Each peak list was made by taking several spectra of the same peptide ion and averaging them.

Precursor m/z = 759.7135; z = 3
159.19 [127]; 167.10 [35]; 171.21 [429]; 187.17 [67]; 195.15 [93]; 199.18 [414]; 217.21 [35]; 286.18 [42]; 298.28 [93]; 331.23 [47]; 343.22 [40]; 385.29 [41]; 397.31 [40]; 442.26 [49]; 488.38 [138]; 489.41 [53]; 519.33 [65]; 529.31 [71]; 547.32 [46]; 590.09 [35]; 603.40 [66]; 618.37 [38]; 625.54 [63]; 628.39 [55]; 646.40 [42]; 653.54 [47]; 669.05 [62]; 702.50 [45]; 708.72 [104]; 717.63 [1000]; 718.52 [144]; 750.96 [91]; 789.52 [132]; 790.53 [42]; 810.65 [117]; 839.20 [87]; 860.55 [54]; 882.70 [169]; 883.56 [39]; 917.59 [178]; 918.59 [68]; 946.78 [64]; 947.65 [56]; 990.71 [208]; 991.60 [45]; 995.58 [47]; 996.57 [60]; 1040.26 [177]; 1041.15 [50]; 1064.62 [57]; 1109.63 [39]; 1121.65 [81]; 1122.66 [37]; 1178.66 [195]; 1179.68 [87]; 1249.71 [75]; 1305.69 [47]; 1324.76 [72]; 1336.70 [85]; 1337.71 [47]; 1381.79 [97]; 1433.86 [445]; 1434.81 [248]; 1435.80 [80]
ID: VVVSESGWPSAGGFGASVDNARK [0.99]
Chemical formula: C99H153N29O33; Share of listed intensity explained: 74%
Ion assignments: Imm-W 159.19; a2 171.21; b2 199.18; y2-NH3 286.18; b3 298.28; b4 385.29; y4 488.38; y4 13C 489.41; y12 2+ 590.09; y5 603.40; y13 2+ 625.54; y14 2+ 669.05; y6 702.50; y15 2+ 717.63; y7 789.52; y7 13C 790.53; y16 2+ 810.65; y17 2+ 839.20; y8 860.55; y18 2+ 882.70; y9 917.59; y9 13C 918.59; y20 2+ 990.71; y21 2+ 1040.26; y10 1064.62; y11 1121.65; y11 13C 1122.66; y12 1178.66; y12 13C 1179.68; y13 1249.71; y14 1336.70; y14 13C 1337.71; y15 1433.86; y15 13C 1434.81

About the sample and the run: The sample under study is from Zea mays. Fragmented using HCD. Fragment tolerance: 0.5 m/z.